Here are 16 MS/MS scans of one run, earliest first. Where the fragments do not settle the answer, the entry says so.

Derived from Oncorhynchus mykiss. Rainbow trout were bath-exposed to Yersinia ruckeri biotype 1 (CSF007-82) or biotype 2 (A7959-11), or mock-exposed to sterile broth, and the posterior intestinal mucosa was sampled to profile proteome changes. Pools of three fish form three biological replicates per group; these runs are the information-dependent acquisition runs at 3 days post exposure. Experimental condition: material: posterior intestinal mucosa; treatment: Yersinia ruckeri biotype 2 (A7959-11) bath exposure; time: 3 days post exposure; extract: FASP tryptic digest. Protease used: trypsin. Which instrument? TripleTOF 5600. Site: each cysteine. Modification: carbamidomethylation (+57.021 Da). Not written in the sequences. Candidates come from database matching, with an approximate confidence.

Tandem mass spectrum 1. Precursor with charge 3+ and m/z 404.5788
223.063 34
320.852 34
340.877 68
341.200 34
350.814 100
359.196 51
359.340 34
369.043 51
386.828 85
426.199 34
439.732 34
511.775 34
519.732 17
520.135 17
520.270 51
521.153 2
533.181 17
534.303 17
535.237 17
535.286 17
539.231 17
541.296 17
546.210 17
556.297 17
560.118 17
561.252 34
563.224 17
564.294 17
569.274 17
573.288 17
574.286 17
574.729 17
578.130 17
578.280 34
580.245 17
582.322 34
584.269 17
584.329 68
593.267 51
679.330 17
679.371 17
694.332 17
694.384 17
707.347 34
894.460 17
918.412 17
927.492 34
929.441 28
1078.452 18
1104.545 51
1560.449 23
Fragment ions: -
Peptide: unassigned

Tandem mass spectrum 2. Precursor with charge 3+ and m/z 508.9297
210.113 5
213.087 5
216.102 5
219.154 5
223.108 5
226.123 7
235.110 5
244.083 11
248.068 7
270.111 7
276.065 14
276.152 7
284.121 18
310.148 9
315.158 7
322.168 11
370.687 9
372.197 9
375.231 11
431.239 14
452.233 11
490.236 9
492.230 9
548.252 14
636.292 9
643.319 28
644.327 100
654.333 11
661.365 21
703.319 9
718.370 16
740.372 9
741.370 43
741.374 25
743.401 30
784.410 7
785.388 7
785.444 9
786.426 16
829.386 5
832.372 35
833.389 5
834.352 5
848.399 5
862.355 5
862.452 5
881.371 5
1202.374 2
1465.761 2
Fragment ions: -
Peptide: no peptide assigned

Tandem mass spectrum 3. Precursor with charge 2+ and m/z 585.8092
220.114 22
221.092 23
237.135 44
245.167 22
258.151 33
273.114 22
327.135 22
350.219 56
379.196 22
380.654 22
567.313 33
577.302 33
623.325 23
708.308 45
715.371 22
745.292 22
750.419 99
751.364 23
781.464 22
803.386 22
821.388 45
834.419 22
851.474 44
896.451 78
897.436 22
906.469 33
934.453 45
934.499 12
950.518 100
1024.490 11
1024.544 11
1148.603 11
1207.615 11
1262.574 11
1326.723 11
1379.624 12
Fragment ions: 821.388 (y8) | 934.499 (y9 +L) | 237.135 (b2 +HV) | 350.219 (b3 +L) | 896.451 (b8) | 1024.490 (b10 +GA) | 577.302 (precursor-NH3(2+))
Peptide: HVLAAWAM[+15.9949]GAK
Confidence: long shot
Other possibilities: none close

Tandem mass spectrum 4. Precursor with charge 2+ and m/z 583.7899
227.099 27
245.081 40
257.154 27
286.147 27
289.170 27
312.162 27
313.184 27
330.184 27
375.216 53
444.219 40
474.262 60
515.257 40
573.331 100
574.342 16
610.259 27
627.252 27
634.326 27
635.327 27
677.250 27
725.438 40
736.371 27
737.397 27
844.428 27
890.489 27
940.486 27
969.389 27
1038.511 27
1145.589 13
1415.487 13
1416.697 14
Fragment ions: -
Peptide: no peptide assigned

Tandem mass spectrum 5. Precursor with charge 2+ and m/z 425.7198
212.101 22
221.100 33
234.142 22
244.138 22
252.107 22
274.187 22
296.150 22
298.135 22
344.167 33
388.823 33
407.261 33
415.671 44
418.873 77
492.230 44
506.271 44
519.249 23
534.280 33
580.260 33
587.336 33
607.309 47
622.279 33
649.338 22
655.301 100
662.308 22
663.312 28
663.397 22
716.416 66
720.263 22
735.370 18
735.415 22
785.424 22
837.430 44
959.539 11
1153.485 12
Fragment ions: -
Peptide: no peptide assigned

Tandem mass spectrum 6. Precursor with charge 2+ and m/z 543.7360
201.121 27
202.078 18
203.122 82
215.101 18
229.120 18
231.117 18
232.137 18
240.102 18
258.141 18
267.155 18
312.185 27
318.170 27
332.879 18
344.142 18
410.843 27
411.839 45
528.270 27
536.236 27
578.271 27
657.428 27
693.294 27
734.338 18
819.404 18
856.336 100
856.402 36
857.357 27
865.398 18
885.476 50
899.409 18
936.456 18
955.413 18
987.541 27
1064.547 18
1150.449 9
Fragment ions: 578.271 (y5) | 693.294 (y6 +D) | 856.336 (y7 +Y) | 955.413 (y8 +V) | 231.117 (b2 +MV) | 203.122 (a2)
Peptide: MVYDMENGK
Confidence: toss-up
Other possibilities: none close

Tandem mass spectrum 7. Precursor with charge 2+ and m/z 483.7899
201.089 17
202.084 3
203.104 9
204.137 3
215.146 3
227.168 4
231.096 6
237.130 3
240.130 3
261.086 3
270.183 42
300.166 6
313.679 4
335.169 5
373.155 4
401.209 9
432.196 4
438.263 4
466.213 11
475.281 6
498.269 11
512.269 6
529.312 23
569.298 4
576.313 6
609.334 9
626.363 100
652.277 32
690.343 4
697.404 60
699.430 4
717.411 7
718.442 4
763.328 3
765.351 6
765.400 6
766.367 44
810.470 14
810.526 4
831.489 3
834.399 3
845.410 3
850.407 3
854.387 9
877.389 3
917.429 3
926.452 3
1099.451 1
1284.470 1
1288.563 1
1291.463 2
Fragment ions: -
Peptide: unknown

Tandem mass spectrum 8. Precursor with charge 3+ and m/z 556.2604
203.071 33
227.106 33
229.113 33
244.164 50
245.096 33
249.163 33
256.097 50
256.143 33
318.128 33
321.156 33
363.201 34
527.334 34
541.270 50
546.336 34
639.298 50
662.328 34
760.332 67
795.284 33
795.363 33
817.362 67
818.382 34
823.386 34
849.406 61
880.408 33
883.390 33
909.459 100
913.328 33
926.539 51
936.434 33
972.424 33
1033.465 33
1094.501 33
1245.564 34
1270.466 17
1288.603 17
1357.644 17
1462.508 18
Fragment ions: -
Peptide: unassigned

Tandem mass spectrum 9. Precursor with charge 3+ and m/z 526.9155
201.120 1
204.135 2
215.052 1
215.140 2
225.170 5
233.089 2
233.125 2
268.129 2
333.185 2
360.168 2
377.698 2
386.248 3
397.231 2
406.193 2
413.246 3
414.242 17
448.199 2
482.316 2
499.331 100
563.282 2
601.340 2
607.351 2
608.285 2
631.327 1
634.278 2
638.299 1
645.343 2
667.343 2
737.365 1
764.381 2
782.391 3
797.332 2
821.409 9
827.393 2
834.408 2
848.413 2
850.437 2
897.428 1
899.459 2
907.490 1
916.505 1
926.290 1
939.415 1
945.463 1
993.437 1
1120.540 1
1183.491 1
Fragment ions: 448.199 (y4) | 634.278 (y5 +W) | 797.332 (y6 +Y) | 645.343 (b5) | 782.391 (b6 +H) | 945.463 (b7 +Y) | 233.125 (b4-NH3(2+)) | 764.381 (b6-H2O) | 201.120 (a2)
Peptide: DIRPYHYWDGEK
Confidence: likely
Other possibilities: none close

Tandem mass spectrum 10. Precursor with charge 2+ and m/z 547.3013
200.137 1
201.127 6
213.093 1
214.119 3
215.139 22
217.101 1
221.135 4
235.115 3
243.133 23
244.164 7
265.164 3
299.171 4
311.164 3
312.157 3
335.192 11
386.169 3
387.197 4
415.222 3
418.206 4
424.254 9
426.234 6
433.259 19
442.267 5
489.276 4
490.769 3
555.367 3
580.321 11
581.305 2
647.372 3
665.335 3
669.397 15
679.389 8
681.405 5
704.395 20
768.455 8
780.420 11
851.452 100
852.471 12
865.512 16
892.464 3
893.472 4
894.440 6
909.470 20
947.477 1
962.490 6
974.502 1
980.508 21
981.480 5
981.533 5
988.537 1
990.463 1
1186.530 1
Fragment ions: 335.192 (y3 +STK) | 647.372 (y6 +VNV) | 704.395 (y7 +G) | 851.452 (y8 +F) | 426.234 (y8(2+)) | 980.508 (y9 +E) | 243.133 (b2 +IE) | 947.477 (b9) | 962.490 (y9-H2O) | 215.139 (a2) | 214.119 (internal VN) | 418.206 (internal FGVN)
Peptide: IEFGVNVSTK
Confidence: very likely
Other possibilities: none close

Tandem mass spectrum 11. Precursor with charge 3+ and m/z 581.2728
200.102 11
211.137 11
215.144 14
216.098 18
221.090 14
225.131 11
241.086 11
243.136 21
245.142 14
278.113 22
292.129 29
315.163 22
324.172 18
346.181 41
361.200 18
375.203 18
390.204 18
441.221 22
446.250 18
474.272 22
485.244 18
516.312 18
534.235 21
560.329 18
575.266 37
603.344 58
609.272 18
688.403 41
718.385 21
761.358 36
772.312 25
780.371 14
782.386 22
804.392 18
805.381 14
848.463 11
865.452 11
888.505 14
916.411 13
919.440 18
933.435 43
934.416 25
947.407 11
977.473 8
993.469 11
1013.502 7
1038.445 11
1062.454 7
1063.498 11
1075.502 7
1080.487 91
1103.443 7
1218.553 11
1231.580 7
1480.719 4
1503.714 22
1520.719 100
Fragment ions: -
Peptide: unassigned

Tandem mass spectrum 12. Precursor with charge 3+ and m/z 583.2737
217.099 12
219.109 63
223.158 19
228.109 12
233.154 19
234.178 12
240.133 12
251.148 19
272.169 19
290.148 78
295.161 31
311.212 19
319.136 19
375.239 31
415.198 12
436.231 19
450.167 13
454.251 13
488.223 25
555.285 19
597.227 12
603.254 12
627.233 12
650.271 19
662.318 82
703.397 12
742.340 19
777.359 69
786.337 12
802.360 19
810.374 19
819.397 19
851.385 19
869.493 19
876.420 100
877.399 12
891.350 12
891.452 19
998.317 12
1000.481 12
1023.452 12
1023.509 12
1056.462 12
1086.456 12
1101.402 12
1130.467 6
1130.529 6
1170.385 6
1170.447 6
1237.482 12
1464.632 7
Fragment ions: -
Peptide: unassigned

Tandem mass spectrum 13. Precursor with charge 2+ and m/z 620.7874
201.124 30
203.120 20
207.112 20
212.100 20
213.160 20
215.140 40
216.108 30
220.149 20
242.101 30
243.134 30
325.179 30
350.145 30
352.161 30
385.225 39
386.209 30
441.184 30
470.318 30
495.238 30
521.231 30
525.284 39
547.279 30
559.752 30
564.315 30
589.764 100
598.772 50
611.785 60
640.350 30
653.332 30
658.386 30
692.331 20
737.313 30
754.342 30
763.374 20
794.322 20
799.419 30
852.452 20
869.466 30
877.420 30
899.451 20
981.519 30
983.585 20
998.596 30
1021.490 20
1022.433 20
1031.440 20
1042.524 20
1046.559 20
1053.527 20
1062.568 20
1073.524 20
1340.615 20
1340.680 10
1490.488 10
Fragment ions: -
Peptide: none found

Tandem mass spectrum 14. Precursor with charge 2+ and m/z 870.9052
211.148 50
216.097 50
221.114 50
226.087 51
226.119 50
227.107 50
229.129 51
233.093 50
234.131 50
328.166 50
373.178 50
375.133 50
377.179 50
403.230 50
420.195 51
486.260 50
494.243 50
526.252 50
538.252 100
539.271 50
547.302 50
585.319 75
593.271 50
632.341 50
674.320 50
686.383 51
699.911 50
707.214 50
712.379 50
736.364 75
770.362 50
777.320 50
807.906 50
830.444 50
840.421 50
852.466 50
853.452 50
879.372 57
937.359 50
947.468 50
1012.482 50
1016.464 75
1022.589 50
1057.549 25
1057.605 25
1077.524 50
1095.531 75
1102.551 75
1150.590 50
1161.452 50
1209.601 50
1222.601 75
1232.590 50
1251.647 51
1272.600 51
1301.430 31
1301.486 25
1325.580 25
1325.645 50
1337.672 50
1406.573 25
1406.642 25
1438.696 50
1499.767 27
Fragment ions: -
Peptide: unknown

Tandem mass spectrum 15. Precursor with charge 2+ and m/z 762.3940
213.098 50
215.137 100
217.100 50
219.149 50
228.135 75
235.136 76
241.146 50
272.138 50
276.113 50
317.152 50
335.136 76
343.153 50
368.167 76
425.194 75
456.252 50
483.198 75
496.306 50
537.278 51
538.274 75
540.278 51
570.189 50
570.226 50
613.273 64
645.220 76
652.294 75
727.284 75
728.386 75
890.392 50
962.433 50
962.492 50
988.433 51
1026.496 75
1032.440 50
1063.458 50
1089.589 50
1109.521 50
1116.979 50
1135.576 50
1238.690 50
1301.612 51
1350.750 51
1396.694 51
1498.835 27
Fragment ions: -
Peptide: no confident match

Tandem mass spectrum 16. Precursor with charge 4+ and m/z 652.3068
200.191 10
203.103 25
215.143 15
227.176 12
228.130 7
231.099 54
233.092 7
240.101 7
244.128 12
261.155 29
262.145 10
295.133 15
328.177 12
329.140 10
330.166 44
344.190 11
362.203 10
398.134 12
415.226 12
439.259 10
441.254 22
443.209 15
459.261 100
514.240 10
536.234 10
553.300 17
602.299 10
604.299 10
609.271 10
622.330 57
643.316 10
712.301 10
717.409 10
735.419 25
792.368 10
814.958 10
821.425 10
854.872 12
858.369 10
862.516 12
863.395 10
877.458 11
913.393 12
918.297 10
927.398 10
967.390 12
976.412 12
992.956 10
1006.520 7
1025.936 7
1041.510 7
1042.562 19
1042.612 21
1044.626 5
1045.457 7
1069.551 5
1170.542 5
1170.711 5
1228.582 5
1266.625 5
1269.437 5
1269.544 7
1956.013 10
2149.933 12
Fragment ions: -
Peptide: unknown